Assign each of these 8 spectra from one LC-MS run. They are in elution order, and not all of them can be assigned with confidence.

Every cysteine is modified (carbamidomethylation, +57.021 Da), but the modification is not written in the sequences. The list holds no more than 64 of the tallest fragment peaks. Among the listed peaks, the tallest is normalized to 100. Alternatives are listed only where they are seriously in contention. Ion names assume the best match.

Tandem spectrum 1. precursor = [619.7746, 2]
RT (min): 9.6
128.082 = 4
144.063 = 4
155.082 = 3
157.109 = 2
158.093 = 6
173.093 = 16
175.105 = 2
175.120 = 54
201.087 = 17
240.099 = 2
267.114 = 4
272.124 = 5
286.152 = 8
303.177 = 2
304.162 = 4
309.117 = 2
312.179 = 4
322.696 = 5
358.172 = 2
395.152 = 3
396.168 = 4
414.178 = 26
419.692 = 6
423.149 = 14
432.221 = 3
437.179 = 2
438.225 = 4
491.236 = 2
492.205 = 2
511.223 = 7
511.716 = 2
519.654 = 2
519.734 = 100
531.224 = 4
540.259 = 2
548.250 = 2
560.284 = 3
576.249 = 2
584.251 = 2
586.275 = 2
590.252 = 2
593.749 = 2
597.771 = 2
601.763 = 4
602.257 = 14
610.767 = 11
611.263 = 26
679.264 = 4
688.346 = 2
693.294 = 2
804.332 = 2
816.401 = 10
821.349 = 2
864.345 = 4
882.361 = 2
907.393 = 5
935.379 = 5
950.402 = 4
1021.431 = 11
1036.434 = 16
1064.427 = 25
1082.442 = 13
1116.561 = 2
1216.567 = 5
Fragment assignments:
157.109	y1-H2O
158.093	y1-NH3
173.093	a2
175.120	y1
201.087	b2
272.124	b3
286.152	y2-H2O
304.162	y2
395.152	a4
423.149	b4
432.221	y3
511.223	y8-NH3(2+)
519.734	y8(2+)
560.284	y4
584.251	y9(2+)
610.767	prec-H2O(2+)
611.263	prec-NH3(2+)
679.264	b6
688.346	y5
816.401	y6
907.393	a8
935.379	b8
950.402	y7-NH3
1021.431	y8-NH3
1036.434	a9
1064.427	b9
Best match: AEAEQQQQER and a sodium ion in place of a proton (+21.982 Da), position not fixed by the fragments
P(correct): 90%
Neutral mass: 1237.535 Da

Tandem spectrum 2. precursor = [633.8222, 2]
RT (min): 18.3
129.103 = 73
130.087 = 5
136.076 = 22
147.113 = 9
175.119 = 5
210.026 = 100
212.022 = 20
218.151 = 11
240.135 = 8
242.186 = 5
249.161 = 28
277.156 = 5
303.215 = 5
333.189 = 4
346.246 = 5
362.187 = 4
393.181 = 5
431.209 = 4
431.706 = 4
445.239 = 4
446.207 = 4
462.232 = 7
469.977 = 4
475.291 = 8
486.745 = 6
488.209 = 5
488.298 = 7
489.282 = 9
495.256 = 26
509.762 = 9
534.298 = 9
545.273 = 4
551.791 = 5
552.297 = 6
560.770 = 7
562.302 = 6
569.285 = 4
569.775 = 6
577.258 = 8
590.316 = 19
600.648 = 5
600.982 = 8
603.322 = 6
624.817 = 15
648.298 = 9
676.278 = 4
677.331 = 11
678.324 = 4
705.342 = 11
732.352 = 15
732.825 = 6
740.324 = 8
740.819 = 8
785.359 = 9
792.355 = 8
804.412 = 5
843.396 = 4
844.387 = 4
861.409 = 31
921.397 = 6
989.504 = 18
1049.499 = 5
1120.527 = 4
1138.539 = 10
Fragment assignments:
129.103	y1-H2O
130.087	y1-NH3
136.076	immonium Y
147.113	y1
218.151	y2
346.246	y3
446.207	b4-NH3
475.291	y4
545.273	b5-NH3
560.770	b10(2+)
562.302	b5
569.775	y10(2+)
590.316	y5
624.817	prec-H2O(2+)
677.331	b6
705.342	y6
792.355	b7
804.412	y7
921.397	b8
1049.499	b9
1120.527	b10
1138.539	y10
Best match: KGYNVN[+0.9840]DEKAK
P(correct): 99%
Calculated monoisotopic mass: 1265.6252 Da | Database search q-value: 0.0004 | Neutral mass: 1265.630 Da | Residues the ladder does not order: G2-N4

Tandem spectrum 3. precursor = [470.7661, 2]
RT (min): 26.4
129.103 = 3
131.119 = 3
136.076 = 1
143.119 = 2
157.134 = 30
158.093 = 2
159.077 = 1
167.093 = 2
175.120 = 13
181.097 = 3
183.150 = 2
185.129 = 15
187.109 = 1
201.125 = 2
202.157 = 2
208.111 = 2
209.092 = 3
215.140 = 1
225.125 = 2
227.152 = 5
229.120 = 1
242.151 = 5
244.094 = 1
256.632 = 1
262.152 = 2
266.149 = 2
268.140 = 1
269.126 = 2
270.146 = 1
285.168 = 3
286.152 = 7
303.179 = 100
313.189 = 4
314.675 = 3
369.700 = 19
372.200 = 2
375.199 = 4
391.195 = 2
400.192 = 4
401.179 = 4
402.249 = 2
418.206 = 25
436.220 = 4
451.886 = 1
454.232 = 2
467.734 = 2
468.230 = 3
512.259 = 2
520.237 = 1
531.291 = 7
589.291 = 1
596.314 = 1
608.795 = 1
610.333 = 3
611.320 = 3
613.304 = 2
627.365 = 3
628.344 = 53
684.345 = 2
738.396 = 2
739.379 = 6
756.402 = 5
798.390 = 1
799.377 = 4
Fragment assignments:
157.134	a2
158.093	y1-NH3
175.120	y1
185.129	b2
201.125	internal-LN[+0.9840]-CO
229.120	internal-LN[+0.9840]
242.151	internal-LQ
244.094	internal-N[+0.9840]Q
266.149	y4(2+)
285.168	y2-H2O
286.152	y2-NH3
303.179	y2
313.189	b3
314.675	y5(2+)
400.192	y3-H2O
401.179	y3-NH3
418.206	y3
454.232	internal-QPLN[+0.9840]
531.291	y4
611.320	y5-NH3
628.344	y5
739.379	y6-NH3
756.402	y6
Best match: ALQPLN[+0.9840]QR
P(correct): 99%
Calculated monoisotopic mass: 939.5138 Da | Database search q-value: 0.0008 | Neutral mass: 939.518 Da | Residues the ladder does not order: A1-L2

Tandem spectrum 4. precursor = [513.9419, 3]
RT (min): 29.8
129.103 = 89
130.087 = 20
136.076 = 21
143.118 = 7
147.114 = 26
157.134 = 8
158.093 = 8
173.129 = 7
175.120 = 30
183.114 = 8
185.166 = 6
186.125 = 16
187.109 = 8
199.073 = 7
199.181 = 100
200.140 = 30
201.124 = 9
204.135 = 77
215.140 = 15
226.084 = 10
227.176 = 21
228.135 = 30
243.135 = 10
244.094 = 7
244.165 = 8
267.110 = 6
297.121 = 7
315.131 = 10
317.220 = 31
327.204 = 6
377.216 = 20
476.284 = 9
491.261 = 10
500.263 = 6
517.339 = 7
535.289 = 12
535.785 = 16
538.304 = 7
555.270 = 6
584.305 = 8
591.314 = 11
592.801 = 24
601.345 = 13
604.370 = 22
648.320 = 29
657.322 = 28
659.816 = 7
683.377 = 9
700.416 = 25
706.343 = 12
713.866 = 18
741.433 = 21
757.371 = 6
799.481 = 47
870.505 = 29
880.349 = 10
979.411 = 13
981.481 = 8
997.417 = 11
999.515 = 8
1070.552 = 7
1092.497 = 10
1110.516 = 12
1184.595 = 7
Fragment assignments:
129.103	y1-H2O
130.087	y1-NH3
147.114	y1
173.129	internal-TV-CO
183.114	internal-TV-H2O
186.125	y2-H2O
187.109	y2-NH3
199.181	a2
201.124	internal-TV
204.135	y2
215.140	internal-LE-CO
226.084	internal-EN-H2O
227.176	b2
243.135	internal-LE
244.094	internal-EN
267.110	internal-EH
297.121	internal-ENA-H2O
315.131	internal-ENA
317.220	y3
491.261	y9-H2O(2+)
500.263	y9(2+)
517.339	y5
535.785	y10(2+)
592.801	y11(2+)
604.370	y6
648.320	y12-H2O(2+)
657.322	y12(2+)
713.866	y13(2+)
741.433	y7
999.515	y9
1070.552	y10
1184.595	y11
Best match: LLENAQ[+0.9840]EHSTVIGK
P(correct): 98%
Calculated monoisotopic mass: 1538.7940 Da | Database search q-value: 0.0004 | Neutral mass: 1538.804 Da | Residues the ladder does not order: Q6-E7, T10-V11

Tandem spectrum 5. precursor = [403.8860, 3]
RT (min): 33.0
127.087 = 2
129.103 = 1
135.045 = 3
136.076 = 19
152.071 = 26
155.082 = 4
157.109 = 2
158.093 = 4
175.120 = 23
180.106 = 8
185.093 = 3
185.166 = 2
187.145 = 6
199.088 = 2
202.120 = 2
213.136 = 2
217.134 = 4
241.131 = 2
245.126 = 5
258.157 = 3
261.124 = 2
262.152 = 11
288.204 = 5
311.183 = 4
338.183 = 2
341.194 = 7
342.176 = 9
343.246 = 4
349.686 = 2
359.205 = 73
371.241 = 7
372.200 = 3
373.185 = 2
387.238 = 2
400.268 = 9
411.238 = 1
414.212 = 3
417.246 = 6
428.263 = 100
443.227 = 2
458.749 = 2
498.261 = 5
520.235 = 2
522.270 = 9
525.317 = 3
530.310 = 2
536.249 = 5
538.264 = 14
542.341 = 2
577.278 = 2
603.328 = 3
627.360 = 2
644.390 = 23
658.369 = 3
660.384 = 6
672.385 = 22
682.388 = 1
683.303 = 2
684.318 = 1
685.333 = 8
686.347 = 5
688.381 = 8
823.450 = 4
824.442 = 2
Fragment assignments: none made
Best match: no reliable match
Neutral mass: 1208.636 Da

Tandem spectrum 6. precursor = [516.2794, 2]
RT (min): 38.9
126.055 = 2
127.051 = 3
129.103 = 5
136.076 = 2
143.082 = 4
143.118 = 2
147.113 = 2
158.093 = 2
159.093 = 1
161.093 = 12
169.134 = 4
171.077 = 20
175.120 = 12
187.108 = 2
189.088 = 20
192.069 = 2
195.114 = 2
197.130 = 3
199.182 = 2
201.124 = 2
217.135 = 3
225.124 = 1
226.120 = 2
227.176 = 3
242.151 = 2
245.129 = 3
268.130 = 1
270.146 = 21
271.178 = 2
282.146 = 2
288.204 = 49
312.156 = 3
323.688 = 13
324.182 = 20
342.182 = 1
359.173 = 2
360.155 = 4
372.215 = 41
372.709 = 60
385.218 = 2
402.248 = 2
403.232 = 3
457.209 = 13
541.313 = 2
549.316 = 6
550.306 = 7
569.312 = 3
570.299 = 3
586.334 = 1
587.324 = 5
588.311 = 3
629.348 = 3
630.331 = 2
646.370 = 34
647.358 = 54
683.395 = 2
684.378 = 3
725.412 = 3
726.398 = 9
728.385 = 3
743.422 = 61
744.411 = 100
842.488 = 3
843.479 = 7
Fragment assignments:
158.093	y1-NH3
161.093	a2
169.134	internal-VP-CO
171.077	b2-H2O
175.120	y1
187.108	internal-SV
189.088	b2
195.114	internal-PP
197.130	internal-VP
217.135	internal-PF-CO
245.129	internal-PF
270.146	b3-H2O
271.178	y2-NH3
288.204	y2
324.182	y5(2+)
342.182	internal-PPF
372.709	y6(2+)
385.218	b4
403.232	y3
457.209	internal-PPFN[+0.9840]
550.306	y4
570.299	internal-PPFN[+0.9840]L
630.331	y5-NH3
647.358	y5
744.411	y6
843.479	y7
Best match: TSVPPFN[+0.9840]LR
P(correct): 99%
Calculated monoisotopic mass: 1030.5447 Da | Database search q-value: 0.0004 | Neutral mass: 1030.544 Da | Residues the ladder does not order: T1-S2

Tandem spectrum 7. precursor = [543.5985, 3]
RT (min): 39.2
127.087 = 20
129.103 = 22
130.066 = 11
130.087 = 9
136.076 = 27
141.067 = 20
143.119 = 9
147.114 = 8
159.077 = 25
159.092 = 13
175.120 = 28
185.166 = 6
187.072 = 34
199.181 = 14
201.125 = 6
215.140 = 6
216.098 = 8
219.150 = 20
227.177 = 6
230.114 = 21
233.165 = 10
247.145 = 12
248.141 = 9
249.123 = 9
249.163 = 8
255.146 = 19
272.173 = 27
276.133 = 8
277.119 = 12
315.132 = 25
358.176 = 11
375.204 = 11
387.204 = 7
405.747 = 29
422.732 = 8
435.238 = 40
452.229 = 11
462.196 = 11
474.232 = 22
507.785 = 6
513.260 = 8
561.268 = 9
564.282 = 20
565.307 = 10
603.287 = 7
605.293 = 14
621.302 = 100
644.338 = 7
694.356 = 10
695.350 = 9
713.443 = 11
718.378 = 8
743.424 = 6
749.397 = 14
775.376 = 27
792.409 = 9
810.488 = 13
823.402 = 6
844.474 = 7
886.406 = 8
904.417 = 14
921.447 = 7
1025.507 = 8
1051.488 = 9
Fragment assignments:
136.076	immonium Y
159.077	a2
175.120	y1
187.072	b2
219.150	internal-FV-CO
247.145	internal-FV
248.141	internal-QF-CO
249.123	internal-FE-CO
255.146	y2-NH3
272.173	y2
276.133	internal-QF
277.119	internal-FE
315.132	b3
358.176	internal-EK[+43.0058]G
375.204	internal-QFV
435.238	y3
462.196	b4
561.268	b5
564.282	y4
603.287	y5-H2O
621.302	y5
775.376	y6-NH3
792.409	y6
904.417	y7-NH3
921.447	y7
1051.488	y8-NH3
Best match: GEQFVFEK[+43.0058]GEYPR
P(correct): 90%
Calculated monoisotopic mass: 1627.7631 Da | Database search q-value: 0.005 | Neutral mass: 1627.774 Da | Residues the ladder does not order: G1-E2

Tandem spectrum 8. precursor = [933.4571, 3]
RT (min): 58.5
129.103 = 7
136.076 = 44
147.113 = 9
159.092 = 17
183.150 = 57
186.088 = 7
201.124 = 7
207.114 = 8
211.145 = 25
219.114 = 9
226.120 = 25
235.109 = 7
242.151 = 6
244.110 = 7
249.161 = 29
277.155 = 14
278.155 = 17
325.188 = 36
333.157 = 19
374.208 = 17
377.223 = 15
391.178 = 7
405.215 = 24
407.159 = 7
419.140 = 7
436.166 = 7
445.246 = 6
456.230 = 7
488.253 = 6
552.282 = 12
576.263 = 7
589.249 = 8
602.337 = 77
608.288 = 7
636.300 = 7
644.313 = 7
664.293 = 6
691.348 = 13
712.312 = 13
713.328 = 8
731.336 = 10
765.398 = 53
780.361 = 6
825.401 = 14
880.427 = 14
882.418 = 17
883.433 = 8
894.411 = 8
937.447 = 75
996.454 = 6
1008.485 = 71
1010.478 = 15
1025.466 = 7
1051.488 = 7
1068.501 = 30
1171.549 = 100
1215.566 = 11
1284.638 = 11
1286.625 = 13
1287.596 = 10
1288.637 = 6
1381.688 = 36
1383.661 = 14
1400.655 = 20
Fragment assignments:
129.103	y1-H2O
136.076	immonium Y
147.113	y1
159.092	immonium W
186.088	internal-AN
207.114	internal-YA-CO
219.114	internal-FA
226.120	internal-PQ
235.109	internal-YA
242.151	internal-LQ
244.110	internal-GW
249.161	a2
277.155	b2
278.155	y2
325.188	internal-PQV
333.157	internal-FAN
377.223	y3
391.178	internal-GWF
405.215	b3
407.159	internal-YAGD
436.166	internal-QFC
456.230	internal-PQVM
488.253	y4-NH3
552.282	b4
602.337	y5
712.312	b5
765.398	y6
825.401	b6
880.427	y7
882.418	b7
937.447	y8
1008.485	y9
1051.488	b8-NH3
1068.501	b8
1171.549	y10
1215.566	b9
1284.638	y11
1286.625	b10
1400.655	b11
Best match: YLQFCLGWFANP[+15.9949]IYAGDYPQVMK as its M+1 isotope
P(correct): 85%
Competing matches: YLQFCLGW[+15.9949]FANPIYAGDYPQVMK as its M+1 isotope (confidence 5%)
The site of the modification is ambiguous.
Calculated monoisotopic mass: 2796.3080 Da | Neutral mass: 2797.349 Da (M+1 peak) | Residues the ladder does not order: Y1-L2, P19-Q20

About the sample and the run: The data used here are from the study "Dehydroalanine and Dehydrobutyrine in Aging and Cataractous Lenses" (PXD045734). The specimen is from Homo sapiens. Lens regions homogenized and split into water-soluble, urea-soluble and urea-insoluble fractions; reduced, alkylated, trypsin-digested, STAGE-tip cleaned; nanoLC C18 90-min gradient, Q Exactive Plus, data-dependent HCD MS/MS. Sample details: material: lens fiber cells; extract: urea-insoluble fraction; lens region: outer nucleus. Enzyme used for proteolysis: trypsin. Frag. method: HCD.